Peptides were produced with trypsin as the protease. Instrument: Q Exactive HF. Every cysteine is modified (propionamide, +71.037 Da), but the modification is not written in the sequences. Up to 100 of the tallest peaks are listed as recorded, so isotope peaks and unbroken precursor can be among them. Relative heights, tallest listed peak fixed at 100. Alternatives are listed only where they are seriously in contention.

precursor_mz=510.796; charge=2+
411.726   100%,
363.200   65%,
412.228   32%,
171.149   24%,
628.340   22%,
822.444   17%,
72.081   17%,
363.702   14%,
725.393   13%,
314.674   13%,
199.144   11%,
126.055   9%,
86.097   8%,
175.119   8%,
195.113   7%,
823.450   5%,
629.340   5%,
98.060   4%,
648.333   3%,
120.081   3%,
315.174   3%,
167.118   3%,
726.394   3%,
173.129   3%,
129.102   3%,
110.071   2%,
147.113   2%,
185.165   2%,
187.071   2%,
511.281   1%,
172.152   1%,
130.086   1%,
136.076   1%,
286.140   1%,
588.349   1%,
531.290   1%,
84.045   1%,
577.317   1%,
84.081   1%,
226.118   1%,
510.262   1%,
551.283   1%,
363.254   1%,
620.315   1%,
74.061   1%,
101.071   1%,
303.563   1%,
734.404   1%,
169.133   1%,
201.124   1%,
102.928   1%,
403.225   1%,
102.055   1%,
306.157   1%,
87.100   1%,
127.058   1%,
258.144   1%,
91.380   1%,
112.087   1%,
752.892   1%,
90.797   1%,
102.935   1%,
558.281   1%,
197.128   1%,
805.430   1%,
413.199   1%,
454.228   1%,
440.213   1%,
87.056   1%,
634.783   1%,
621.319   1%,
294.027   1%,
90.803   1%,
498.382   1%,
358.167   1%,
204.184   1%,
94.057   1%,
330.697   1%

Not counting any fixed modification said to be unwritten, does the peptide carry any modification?
No, none.

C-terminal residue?
R, arginine.

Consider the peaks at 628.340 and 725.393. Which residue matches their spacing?
The spacing of 97.053 matches proline (P), whose residue mass is 97.053.

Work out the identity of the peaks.
ion	m/z
imm V	72.081
imm Q-NH3	84.045
imm L/I	86.097
imm L/I isotope	87.100
imm Q	101.071
imm R-NH3	112.087
int(PP-CO)	167.118
int(VP-CO)	169.133
a2+	171.149
a2+ isotope	172.152
y1+	175.119
int(PP)	195.113
int(VP)	197.128
b2+	199.144
int(PQ)	226.118
y5-NH3++	306.157
y5++	314.674
y5++ isotope	315.174
y6++	363.200
y6++ isotope	363.702
y3+	403.225
y7++	411.726
y7++ isotope	412.228
int(PQLD)	454.228
y4+	531.290
int(PPQLD)	551.283
y5+	628.340
y5+ isotope	629.340
int(PPPQLD)	648.333
y6+	725.393
y6+ isotope	726.394
y7+	822.444
y7+ isotope	823.450

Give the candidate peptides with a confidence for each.
VVPPPQLDR, 99%

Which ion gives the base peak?
Ion y7++ is the peak at m/z 411.726: the last 7 residues (PPPQLDR), charge 2+.